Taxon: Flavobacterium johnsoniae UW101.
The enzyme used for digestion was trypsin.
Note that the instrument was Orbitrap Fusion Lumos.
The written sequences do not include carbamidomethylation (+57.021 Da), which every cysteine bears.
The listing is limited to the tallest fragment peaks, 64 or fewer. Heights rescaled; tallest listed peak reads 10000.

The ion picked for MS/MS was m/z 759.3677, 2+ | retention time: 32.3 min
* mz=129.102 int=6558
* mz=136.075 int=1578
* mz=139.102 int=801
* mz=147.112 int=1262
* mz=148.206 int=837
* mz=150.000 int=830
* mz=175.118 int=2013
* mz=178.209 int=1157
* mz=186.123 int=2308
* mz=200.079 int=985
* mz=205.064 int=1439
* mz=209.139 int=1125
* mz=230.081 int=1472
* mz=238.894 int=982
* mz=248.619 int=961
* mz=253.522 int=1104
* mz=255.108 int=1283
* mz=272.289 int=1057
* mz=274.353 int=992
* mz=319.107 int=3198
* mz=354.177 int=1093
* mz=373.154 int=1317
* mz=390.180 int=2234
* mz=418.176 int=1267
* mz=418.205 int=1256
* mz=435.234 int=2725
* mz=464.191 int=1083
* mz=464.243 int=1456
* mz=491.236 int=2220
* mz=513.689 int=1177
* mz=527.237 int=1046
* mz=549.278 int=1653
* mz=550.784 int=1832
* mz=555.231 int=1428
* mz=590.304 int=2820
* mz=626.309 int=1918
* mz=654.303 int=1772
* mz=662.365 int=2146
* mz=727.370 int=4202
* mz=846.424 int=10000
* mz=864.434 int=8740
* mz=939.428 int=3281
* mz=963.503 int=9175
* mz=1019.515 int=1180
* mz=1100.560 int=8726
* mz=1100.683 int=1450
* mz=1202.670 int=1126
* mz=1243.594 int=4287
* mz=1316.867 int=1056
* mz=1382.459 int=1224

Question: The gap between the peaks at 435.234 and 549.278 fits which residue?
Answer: The distance between the peaks is 114.044, which fits the residue mass of asparagine (N), 114.043.

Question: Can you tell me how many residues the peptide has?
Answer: It has 12 residues.

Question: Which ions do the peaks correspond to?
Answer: 175.12 = y1 +R, 435.23 = y3 +PY, 549.28 = y4 +N, 662.37 = y5 +L, 864.43 = y6 +W[Oxidation], 963.50 = y7 +V, 1100.56 = y8 +H, 550.78 = y8++, 205.06 = b2 +GM[Oxidation], 319.11 = b3 +N, 418.18 = b4 +V, 555.23 = b5 +H, 654.30 = b6 +V, 418.21 = y3-NH3, 255.11 = b3-CH4SO, 354.18 = b4-CH4SO, 491.24 = b5-CH4SO, 590.30 = b6-CH4SO, 390.18 = a4, 527.24 = a5, 626.31 = a6, 727.37 = precursor-CH4SO++, 136.08 = immonium Y

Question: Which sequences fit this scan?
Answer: GM[Oxidation]NVHVW[Oxidation]LNPYR [fairly confident]

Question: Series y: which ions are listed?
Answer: y1, y3, y4, y5, y6, y7 and y8.

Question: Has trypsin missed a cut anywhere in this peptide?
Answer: No.